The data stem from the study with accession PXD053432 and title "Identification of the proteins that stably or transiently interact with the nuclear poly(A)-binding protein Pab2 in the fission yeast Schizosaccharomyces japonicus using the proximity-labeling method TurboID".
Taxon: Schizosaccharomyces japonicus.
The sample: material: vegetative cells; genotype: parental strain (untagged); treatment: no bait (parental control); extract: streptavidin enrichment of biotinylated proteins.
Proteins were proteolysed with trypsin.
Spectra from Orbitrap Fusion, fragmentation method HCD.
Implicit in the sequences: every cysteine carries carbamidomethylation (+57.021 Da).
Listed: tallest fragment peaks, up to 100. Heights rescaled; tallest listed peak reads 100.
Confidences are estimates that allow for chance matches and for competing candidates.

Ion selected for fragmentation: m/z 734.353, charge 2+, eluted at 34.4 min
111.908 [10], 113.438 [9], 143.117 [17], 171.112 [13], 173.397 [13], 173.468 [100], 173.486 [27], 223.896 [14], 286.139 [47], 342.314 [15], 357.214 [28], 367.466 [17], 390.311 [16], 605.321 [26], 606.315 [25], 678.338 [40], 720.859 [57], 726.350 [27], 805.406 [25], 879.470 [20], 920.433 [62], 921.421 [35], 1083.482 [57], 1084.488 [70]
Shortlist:
1. GIDVYDAEGNSLSK 90%
Elemental formula: C62H98N16O25; Calculated mass: 1466.6889 Da; Matched intensity: 41%; Backbone bonds with an ion: 6 of 13; From protein: Sidoreflexin (fsf1, B6K782); Residues: 204-217; Residues whose order the peaks leave open: G1-I2, A7-E8, G9-K14
Assigned peaks: 143.117 (a_2+), 171.112 (b_2+), 286.139 (b_3+), 605.321 (y_6+), 805.406 (y_8+), 920.433 (y_9+), 1083.482 (y_10+), 1084.488 (y_10+ iso1)